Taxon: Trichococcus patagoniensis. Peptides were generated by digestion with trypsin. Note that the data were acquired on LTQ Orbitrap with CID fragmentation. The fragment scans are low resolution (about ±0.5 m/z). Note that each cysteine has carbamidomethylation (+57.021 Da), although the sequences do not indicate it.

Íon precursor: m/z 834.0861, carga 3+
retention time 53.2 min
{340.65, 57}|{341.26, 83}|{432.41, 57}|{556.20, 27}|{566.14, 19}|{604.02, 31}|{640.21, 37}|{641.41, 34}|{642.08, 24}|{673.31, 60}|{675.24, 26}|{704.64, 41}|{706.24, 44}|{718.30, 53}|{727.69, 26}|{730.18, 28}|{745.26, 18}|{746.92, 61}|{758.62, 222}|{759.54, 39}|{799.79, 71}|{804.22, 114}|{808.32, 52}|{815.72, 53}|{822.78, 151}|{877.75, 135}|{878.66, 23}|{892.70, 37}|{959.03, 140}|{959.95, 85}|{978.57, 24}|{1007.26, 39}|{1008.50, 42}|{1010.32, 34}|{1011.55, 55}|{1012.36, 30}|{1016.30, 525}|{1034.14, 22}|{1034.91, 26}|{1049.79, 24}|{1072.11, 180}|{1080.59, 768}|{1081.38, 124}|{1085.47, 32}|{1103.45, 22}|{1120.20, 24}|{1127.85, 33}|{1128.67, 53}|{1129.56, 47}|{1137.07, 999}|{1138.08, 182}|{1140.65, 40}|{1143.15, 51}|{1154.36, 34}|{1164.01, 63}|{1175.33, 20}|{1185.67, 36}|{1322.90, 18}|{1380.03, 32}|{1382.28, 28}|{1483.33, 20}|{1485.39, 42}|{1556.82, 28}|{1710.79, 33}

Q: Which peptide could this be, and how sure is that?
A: NLLENYFNFIEKEEAVDKER - 0.99

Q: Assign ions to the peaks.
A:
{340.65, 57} [unassigned]|{341.26, 83} [b3]|{432.41, 57} [y3]|{556.20, 27} [unassigned]|{566.14, 19} [unassigned]|{604.02, 31} [unassigned]|{640.21, 37} [unassigned]|{641.41, 34} [unassigned]|{642.08, 24} [unassigned]|{673.31, 60} [y11 2+]|{675.24, 26} [unassigned]|{704.64, 41} [unassigned]|{706.24, 44} [unassigned]|{718.30, 53} [unassigned]|{727.69, 26} [unassigned]|{730.18, 28} [unassigned]|{745.26, 18} [unassigned]|{746.92, 61} [y12 2+]|{758.62, 222} [y18 3+]|{759.54, 39} [unassigned]|{799.79, 71} [unassigned]|{804.22, 114} [y13 2+]|{808.32, 52} [unassigned]|{815.72, 53} [unassigned]|{822.78, 151} [unassigned]|{877.75, 135} [y14 2+]|{878.66, 23} [unassigned]|{892.70, 37} [b14 2+]|{959.03, 140} [y15 2+]|{959.95, 85} [unassigned]|{978.57, 24} [unassigned]|{1007.26, 39} [unassigned]|{1008.50, 42} [b8]|{1010.32, 34} [unassigned]|{1011.55, 55} [unassigned]|{1012.36, 30} [unassigned]|{1016.30, 525} [y16 2+]|{1034.14, 22} [unassigned]|{1034.91, 26} [unassigned]|{1049.79, 24} [unassigned]|{1072.11, 180} [unassigned]|{1080.59, 768} [y17 2+]|{1081.38, 124} [unassigned]|{1085.47, 32} [unassigned]|{1103.45, 22} [y9]|{1120.20, 24} [unassigned]|{1127.85, 33} [unassigned]|{1128.67, 53} [unassigned]|{1129.56, 47} [unassigned]|{1137.07, 999} [y18 2+]|{1138.08, 182} [unassigned]|{1140.65, 40} [unassigned]|{1143.15, 51} [unassigned]|{1154.36, 34} [unassigned]|{1164.01, 63} [unassigned]|{1175.33, 20} [unassigned]|{1185.67, 36} [unassigned]|{1322.90, 18} [unassigned]|{1380.03, 32} [unassigned]|{1382.28, 28} [unassigned]|{1483.33, 20} [unassigned]|{1485.39, 42} [unassigned]|{1556.82, 28} [unassigned]|{1710.79, 33} [unassigned]